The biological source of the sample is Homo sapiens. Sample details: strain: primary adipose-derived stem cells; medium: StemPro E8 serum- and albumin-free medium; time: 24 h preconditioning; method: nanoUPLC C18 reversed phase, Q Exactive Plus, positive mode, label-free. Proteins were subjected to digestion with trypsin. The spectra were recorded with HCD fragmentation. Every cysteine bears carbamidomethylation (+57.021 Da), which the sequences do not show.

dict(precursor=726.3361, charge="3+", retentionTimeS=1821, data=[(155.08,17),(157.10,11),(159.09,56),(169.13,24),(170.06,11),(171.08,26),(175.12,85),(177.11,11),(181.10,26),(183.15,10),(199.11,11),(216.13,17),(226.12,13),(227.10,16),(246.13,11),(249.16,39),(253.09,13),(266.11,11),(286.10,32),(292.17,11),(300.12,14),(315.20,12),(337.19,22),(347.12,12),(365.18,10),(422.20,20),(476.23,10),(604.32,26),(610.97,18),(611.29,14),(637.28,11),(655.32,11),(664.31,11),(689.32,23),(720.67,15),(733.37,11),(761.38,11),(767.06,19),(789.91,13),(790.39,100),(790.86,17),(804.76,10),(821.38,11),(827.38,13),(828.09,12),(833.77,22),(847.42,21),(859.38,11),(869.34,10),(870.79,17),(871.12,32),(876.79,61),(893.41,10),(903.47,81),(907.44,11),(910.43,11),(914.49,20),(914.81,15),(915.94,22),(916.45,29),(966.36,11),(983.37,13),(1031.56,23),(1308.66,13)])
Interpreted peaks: 159.09 imm(W), 175.12 y1, 347.12 b2, 476.23 y3, 604.32 y4, 610.97 y15+++, 664.31 y16+++, 720.67 p-NH3+++, 733.37 y5, 789.91 y13++, 790.39 y6, 847.42 y14++, 869.34 b7, 903.47 y7, 907.44 y15-NH3++, 915.94 y15++, 916.45 y15++ M+1, 966.36 b8-NH3, 983.37 b8, 1031.56 y8, 1308.66 y10
Proposed peptide: WCHDNGVNYKIGEKWDR 99%
Formula: C96H137N29O28S
Precursor error: -2.0 ppm
Matched intensity: 44%
Protein match: Fibronectin (FN1, P02751)
Organism: Homo sapiens
Measured neutral mass: 2175.986 Da
Stretches of unproven order: N5-V7, W15-D16